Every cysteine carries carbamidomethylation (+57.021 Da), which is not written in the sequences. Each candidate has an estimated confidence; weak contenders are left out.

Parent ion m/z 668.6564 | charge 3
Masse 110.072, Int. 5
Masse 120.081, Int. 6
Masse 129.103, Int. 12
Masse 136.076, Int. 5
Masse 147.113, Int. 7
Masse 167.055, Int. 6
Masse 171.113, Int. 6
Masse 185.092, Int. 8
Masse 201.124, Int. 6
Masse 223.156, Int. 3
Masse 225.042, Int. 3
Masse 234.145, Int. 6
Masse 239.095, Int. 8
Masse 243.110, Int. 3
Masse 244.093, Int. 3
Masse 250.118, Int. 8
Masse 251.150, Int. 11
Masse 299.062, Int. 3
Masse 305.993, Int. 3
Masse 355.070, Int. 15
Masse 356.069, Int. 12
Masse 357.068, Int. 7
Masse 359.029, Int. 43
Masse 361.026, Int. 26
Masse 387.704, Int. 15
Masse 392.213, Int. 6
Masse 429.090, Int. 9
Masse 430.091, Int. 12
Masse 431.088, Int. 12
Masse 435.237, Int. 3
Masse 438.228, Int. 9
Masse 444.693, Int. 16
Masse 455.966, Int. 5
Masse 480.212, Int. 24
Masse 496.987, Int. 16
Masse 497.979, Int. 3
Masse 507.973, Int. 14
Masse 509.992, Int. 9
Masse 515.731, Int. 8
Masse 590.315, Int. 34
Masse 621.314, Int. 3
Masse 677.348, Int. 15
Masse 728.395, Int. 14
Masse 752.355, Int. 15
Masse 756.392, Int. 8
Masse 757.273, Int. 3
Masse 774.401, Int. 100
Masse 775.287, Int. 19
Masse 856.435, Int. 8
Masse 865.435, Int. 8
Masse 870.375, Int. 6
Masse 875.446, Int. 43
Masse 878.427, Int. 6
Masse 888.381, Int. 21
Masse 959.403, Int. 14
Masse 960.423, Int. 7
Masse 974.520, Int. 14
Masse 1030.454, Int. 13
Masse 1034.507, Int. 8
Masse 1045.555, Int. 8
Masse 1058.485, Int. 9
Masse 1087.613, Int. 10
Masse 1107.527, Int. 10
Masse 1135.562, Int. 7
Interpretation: MDQEQ[+0.9840]AALAAVTPSPTSASK
ID confidence: moderate
Other contenders: MDQ[+0.9840]EQAALAAVTPSPTSASK, very low
The peaks do not settle the modification site.
Taxon: Homo sapiens
Marked peaks for the leading candidate: 147.113 = y1, 234.145 = y2, 392.213 = y4, 590.315 = y6, 677.348 = y7, 774.401 = y8, 387.704 = y8++, 875.446 = y9, 438.228 = y9++, 974.520 = y10, 1045.555 = y11, 775.287 = b7, 888.381 = b8, 1030.454 = b10, 129.103 = y1-H2O, 756.392 = y8-H2O, 870.375 = b8-H2O, 171.113 = internal-AV, 185.092 = internal-PS, 201.124 = internal-VT, 244.093 = internal-DQ

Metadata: The sample was sourced from Homo sapiens. The protease here was trypsin. For these spectra the fragmentation method was HCD.